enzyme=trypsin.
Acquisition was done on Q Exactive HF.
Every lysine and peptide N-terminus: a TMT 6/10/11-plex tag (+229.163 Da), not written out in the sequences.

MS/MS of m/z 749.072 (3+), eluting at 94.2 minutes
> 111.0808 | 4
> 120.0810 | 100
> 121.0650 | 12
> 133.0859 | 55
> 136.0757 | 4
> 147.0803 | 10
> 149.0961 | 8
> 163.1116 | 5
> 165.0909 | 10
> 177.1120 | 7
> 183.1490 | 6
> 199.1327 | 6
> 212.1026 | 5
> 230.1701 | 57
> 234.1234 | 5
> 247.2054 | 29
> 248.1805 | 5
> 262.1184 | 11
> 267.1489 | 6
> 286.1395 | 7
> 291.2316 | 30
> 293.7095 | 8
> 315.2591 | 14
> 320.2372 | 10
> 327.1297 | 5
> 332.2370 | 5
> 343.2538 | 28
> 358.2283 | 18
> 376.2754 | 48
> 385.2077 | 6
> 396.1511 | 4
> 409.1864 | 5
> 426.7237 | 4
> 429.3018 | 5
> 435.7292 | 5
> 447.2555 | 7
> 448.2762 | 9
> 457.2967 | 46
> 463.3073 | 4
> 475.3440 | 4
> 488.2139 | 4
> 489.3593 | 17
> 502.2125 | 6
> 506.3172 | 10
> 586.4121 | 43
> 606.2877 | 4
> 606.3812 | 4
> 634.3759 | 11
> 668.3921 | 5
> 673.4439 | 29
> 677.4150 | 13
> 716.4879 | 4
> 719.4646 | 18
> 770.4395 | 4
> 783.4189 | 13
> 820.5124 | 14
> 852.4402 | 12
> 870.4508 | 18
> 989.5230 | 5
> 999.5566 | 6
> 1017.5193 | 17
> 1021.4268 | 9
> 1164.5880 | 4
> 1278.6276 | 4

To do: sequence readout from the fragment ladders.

From precursor m/z 749.072 and charge 3+, the neutral mass comes to 2244.194 Da.

y-ion series, C-terminus onward, starting at 19.018 (water plus a proton):
y1 376.2754: +357.2576 = K(+229.16)
y2 489.3593: +113.0839 = L/I
y3 586.4121: +97.0528 = P
y4 673.4439: +87.0318 = S
y5 820.5124: +147.0685 = F
Beyond the last y ion, up to the whole peptide (MH+): 1424.69 = a stretch that the mass alone does not identify

b ions read from the N-terminal end; the starting point is a proton (1.007):
b1 358.2283: +357.2210 = Q with the terminal +229.16
b2 457.2967: +99.0684 = V
b4 668.3921: +211.0954 = maybe N + P; order not shown
b5 783.4189: +115.0268 = D
b6 870.4508: +87.0319 = S
b7 1017.5193: +147.0685 = F
b8 1164.5880: +147.0687 = F
b9 1278.6276: +114.0396 = N

Between the cleavages of b 1278.6276 and y 820.5124, by the precursor mass: 147.07 = F

What the steps support is QV[211.0954]DSFFNFFSPLK; they leave the rest open. L is written for L/I.

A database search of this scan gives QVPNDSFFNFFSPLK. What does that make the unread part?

- PN: calculated 211.096, observed 211.0954
Its calculated mass is 2244.198 Da, and the precursor gives 2244.194.

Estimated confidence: confident, 99%
Labelled peaks: {"376.2754": "y1", "489.3593": "y2", "586.4121": "y3", "293.7095": "y3(2+)", "673.4439": "y4", "820.5124": "y5", "358.2283": "b1", "457.2967": "b2", "668.3921": "b4", "783.4189": "b5", "870.4508": "b6", "1017.5193": "b7", "1164.5880": "b8", "1278.6276": "b9", "852.4402": "b6-H2O", "429.3018": "a2", "989.5230": "a7", "212.1026": "internal PN", "234.1234": "internal FN-CO", "262.1184": "internal FN", "327.1297": "internal PND", "409.1864": "internal FFN", "120.0810": "imm F", "230.1701": "tag ion"}